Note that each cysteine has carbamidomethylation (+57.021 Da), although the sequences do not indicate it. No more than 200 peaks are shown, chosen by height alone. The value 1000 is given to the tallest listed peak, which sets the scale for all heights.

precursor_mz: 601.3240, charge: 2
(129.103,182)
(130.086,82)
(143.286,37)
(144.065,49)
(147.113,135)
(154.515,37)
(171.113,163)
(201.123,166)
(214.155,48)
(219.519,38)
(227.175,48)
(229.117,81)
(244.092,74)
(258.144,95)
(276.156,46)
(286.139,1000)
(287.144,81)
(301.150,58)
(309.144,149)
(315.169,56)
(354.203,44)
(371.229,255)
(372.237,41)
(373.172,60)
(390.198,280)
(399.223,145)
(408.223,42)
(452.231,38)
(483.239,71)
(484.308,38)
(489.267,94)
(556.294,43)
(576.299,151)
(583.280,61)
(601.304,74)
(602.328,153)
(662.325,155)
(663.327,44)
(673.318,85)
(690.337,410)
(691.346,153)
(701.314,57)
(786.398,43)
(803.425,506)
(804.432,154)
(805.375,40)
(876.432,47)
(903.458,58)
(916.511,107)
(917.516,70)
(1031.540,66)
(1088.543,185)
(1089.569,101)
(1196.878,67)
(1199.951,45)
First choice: LGDIINSVNEK
Assignment confidence: 99%
Modifications: none; Formula: C51H88N14O19; Monoisotopic mass: 1200.6350 Da; Precursor mass error: -1.3 ppm; Share of listed intensity explained: 73%; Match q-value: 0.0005; Observed mass: 1200.633 Da; Order not fixed by the main ion series: L1-G2
Matched peaks: y1 = 147.113 | y2 = 276.156 | y3 = 390.198 | y4 = 489.267 | y5 = 576.299 | y6 = 690.337 | y7 = 803.425 | y8 = 916.511 | y9 = 1031.540 | b2 = 171.113 | b3 = 286.139 | b4 = 399.223 | y1-18 = 129.103 | y1-17 = 130.086 | y3-17 = 373.172 | y6-17 = 673.318 | y7-17 = 786.398 | a3 = 258.144 | a4 = 371.229 | DI-28 internal = 201.123 | II internal = 227.175 | DI internal = 229.117 | NE internal = 244.092 | NSV internal = 301.150 | INS internal = 315.169 | b3 isotope = 287.144 | y6 isotope = 691.346 | y7 isotope = 804.432 | y8 isotope = 917.516

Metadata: Conditions of this sample: organism: Plasmodium falciparum. Cleaved with trypsin. Dissociation method: HCD.